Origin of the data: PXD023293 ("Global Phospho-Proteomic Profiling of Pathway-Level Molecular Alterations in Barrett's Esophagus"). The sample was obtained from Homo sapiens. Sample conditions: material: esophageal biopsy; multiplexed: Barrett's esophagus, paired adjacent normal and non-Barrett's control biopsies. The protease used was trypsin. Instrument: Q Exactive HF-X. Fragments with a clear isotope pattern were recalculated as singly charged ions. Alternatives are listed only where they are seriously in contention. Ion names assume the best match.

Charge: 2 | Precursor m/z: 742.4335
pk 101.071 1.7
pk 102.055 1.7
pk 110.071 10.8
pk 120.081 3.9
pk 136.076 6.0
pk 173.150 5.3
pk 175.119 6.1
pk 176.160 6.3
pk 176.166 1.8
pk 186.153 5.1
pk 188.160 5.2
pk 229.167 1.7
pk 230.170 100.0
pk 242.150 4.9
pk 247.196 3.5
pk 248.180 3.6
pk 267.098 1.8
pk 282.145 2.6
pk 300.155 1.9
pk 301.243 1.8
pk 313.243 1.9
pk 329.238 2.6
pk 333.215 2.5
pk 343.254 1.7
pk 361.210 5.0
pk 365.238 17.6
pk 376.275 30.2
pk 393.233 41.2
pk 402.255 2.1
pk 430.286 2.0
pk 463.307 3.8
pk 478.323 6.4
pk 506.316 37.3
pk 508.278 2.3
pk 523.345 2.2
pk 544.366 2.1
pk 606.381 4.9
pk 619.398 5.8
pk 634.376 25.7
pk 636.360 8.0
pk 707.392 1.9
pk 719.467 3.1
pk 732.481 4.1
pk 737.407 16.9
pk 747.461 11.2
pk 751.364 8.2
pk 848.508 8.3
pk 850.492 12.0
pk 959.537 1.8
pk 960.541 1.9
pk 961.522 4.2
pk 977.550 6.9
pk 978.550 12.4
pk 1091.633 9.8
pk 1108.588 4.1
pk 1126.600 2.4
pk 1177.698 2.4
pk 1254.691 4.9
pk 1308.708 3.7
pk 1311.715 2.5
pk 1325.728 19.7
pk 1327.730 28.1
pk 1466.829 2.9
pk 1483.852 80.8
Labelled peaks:
whole tag 230.170
p 1483.852
b1 393.233
b2 506.316
y1 376.275
b3 634.376
a1 365.238
y4 737.407
y6 978.550
y5 850.492
b4 747.461
y7 1091.633
b5 848.508
y3 636.360
b6 977.550
a2 478.323
Imm-Y 136.076
int IQ 242.150
a3 606.381
y6-NH3 961.522
b7 1108.588
a4 719.467
b6-H2O iso1 960.541
b6-H2O 959.537
Imm-E 102.055
Imm-Q 101.071
Peptide call: [+229.1629]-YIQLTEMK[+229.1629] (99%)
Modifications: a TMT 6/10/11-plex tag on the N-terminus and a TMT 6/10/11-plex tag on K8; Precursor error: +0.2 ppm; Backbone bonds with an ion: 7 of 7; Precursor neutral mass: 1482.852 Da; Residues the ladder does not order: none